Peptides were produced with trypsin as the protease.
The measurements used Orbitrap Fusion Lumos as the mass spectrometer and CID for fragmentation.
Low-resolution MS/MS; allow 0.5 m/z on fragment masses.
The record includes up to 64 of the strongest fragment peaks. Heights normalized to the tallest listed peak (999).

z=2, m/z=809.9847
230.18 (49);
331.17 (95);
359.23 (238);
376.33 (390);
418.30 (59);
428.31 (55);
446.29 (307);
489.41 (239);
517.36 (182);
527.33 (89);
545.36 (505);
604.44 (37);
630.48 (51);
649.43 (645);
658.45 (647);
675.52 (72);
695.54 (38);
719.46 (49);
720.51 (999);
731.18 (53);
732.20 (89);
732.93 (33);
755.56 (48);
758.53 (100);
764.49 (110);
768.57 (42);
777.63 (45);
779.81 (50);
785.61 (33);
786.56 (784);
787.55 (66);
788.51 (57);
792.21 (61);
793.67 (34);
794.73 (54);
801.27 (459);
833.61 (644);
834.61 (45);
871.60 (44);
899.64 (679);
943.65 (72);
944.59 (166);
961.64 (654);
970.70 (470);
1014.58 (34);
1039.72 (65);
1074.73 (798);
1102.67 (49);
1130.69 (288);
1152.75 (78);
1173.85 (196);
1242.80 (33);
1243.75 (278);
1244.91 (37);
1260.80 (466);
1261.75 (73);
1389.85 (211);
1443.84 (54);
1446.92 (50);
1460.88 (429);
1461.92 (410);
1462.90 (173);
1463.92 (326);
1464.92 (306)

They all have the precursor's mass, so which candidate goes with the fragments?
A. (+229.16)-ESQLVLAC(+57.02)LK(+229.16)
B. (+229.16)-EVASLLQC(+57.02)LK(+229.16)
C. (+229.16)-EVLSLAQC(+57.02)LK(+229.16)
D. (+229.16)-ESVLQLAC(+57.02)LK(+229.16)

Answer: D
Matched ions (b and y): 15 for A, 11 for B, 12 for C and 19 for D.

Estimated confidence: 99%
Peak identities: a1 = 331.17 | b1 = 359.23 | y1 = 376.33 | a2 = 418.30 | b2-H2O = 428.31 | b2 = 446.29 | y2 = 489.41 | a3 = 517.36 | b3-H2O = 527.33 | b3 = 545.36 | a4 = 630.48 | y3 = 649.43 | b4 = 658.45 | y4 = 720.51 | a5 = 758.53 | b5-H2O = 768.57 | b5 = 786.56 | b5 iso1 = 787.55 | precursor-H2O^2+ = 801.27 | y5 = 833.61 | y5 iso1 = 834.61 | a6 = 871.60 | b6 = 899.64 | y6-H2O = 943.65 | y6-NH3 = 944.59 | y6 = 961.64 | b7 = 970.70 | y7 = 1074.73 | a8 = 1102.67 | b8 = 1130.69 | y8 = 1173.85 | y9-H2O = 1242.80 | b9 = 1243.75 | b9 iso1 = 1244.91 | y9 = 1260.80 | y9 iso1 = 1261.75